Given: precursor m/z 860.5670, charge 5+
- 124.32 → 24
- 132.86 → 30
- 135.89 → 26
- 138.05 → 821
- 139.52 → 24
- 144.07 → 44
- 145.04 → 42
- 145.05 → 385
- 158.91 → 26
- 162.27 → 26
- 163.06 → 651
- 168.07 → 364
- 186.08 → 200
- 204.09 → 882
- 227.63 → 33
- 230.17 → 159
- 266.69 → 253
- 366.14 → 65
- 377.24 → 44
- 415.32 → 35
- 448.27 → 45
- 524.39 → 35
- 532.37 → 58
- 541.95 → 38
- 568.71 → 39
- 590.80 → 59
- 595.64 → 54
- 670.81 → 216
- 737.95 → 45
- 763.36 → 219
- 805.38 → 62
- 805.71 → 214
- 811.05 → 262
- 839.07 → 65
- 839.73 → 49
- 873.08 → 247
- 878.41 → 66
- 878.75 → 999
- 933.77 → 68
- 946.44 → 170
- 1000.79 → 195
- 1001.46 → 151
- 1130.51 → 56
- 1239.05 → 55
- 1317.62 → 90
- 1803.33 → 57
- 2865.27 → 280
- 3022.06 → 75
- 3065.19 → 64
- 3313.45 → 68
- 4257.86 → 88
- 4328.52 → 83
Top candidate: [+229.1629]-FANNTEGQC[+57.0215]GTC[+57.0215]TNDRK[+229.1629] with an N-glycan of about 1867 Da, composition not settled, taking the precursor as the M+1 isotope peak
Probability: 90%
Close rivals: none
Ion assignments: 878.75 -> Y1+++; 204.09 -> oxonium HexNAc; 138.05 -> oxonium HexNAc fragment; 168.07 -> oxonium HexNAc-2H2O; 811.05 -> Y0+++; 266.69 -> y2++; 763.36 -> y11++; 670.81 -> y9++; 186.08 -> oxonium HexNAc-H2O; 946.44 -> b7-NH3; 230.17 -> whole tag; 1317.62 -> Y1++; 878.41 -> y13++; 366.14 -> oxonium HexHexNAc; 590.80 -> y8++; 532.37 -> y2; 448.27 -> b2; 144.07 -> oxonium HexNAc fragment; 377.24 -> b1

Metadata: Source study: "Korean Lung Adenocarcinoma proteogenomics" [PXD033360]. The material is from Homo sapiens. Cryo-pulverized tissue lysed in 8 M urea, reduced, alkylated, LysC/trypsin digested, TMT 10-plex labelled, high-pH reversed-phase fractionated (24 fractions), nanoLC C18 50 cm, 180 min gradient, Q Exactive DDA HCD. Sample details: material: lung tissue; clinical group: never-smoker lung adenocarcinoma without EGFR or ALK alteration; extract: tryptic peptides, high-pH reversed-phase fraction, global proteome; fraction: 5. Proteins were subjected to digestion with trypsin. Instrument and fragmentation method: Q Exactive, HCD.